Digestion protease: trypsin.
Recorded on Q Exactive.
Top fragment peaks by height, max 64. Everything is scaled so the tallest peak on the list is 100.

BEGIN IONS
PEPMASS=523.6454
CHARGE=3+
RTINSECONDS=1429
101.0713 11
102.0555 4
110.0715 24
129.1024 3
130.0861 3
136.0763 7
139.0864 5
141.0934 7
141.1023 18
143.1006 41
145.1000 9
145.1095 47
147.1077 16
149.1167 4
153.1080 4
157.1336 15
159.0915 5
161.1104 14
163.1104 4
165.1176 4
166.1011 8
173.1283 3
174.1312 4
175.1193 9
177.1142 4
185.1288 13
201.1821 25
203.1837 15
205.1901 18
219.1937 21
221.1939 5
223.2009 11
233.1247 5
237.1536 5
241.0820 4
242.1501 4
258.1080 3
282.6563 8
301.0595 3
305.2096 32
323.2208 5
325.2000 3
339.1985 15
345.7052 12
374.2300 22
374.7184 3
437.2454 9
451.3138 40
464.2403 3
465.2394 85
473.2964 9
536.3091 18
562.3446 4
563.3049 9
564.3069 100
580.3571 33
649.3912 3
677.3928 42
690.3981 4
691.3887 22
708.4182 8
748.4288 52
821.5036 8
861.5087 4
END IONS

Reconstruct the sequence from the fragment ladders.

The precursor sits at m/z 523.6454 with charge 3+, so the neutral mass is 1567.914 Da.

y series, read from the C-terminus, beginning at water plus a proton (19.018):
y1 451.3138: +432.2960 = K(+304.21)
y2 580.3571: +129.0433 = E
y3 708.4182: +128.0611 = Q
y4 821.5036: +113.0854 = L/I
How far from the last y ion to MH+? 747.42 = a gap of unknown composition

Beginning at a proton (1.007), read the b ions from the N-terminus:
b1 465.2394: +464.2321 = C(+57.02) with the terminal +304.21
b2 564.3069: +99.0675 = V
b3 677.3928: +113.0859 = L/I
b4 748.4288: +71.0360 = A
b5 861.5087: +113.0799 = L/I
Between the last b ion and the whole peptide (MH+ - H2O): 689.40 = a gap of unknown composition

(+304.21)-C(+57.02)VIALQEK(+304.21) matches; calculated mass 1567.922 Da. The mass differences alone cannot distinguish L from I.

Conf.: 99%
Peak identities: Q immonium 101.07, E immonium 102.06, int. IA-CO 157.13, int. IA 185.13, int. LQ 242.15, int. QE 258.11, intact tag 305.21, y3-H2O 2+ 345.71, a1 437.25, y1 451.31, b1 465.24, a2 536.31, y2-H2O 562.34, b2 564.31, y2 580.36, a3 649.39, b3 677.39, y3-H2O 690.40, y3-NH3 691.39, y3 708.42, b4 748.43, y4 821.50, b5 861.51